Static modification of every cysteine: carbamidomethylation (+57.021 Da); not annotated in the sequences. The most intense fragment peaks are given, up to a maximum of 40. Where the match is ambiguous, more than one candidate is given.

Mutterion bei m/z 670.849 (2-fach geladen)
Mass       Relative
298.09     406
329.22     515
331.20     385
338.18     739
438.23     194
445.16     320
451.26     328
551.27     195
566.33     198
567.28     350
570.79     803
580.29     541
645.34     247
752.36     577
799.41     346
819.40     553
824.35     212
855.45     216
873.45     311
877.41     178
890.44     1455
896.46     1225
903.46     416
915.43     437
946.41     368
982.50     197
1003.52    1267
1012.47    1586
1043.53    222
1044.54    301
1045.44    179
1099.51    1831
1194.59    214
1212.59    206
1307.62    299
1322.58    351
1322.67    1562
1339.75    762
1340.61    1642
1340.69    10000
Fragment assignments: y3 at 438.23; y4 at 567.28; y6 at 752.36; y7 at 915.43; y8 at 1012.47; y9 at 1099.51; y10 at 1212.59; b3 at 329.22; b8 at 903.46; b10 at 1194.59; precursor at 1340.69
Match: KLSPYGQEYQK 0.99
Molecular formula: C61H93N15O19
Bond coverage: 8 of 10
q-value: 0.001
Precursor neutral mass: 1339.683 Da
Residues whose order the peaks leave open: G6-Q7, Y9-Q10

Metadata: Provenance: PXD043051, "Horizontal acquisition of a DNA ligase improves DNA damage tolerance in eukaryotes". The sample analysed here came from Adineta vaga. Experimental condition: material: whole animal soluble protein extract. The proteins underwent trypsin digestion. Data were collected on timsTOF Pro.